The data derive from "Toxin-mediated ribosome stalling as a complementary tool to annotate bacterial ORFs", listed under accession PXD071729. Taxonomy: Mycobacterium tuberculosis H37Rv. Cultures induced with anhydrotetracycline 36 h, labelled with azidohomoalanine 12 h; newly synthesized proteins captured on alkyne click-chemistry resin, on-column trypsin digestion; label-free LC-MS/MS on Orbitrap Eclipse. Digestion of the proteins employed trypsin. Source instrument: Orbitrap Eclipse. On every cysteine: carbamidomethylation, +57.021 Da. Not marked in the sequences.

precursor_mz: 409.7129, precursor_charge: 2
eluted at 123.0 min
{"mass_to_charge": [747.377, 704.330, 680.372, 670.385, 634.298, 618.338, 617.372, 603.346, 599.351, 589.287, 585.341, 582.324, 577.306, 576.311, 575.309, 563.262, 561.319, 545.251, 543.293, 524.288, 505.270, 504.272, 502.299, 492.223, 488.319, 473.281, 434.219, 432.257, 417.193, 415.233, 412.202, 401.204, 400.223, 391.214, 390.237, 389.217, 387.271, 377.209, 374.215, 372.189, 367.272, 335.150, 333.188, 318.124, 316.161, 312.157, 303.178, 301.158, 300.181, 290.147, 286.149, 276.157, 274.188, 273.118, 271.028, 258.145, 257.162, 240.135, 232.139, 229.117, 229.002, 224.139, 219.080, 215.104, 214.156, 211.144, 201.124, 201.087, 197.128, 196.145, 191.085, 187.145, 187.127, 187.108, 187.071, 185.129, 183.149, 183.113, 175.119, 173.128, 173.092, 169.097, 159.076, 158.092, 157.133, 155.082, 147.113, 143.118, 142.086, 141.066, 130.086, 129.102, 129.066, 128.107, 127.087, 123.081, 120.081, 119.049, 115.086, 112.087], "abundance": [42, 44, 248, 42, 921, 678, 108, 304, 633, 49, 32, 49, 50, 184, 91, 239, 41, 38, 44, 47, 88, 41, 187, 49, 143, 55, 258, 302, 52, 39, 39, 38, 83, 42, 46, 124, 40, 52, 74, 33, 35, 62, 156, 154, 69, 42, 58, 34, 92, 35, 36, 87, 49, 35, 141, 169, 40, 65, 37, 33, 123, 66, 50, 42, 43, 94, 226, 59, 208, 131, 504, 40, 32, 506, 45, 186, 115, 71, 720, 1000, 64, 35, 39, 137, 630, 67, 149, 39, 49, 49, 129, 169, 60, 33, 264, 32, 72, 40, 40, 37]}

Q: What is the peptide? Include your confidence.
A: ALAEVCR (prob. 99%)

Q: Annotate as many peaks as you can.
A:
y1: 175.119
y2: 335.150
y3: 434.219
y4: 563.262
y5: 634.298
y6: 747.377
b2: 185.129
y1-NH3: 158.092
y2-NH3: 318.124
y3-NH3: 417.193
y4-H2O: 545.251
a2: 157.133
p-NH3++: 401.204
immonium R-NH3: 112.087
Probably co-isolated: M(ox)APLVDR [z=2] - b2 219.080, y2 290.147, y3 389.217, y4 502.299, y5 599.351, y6 670.385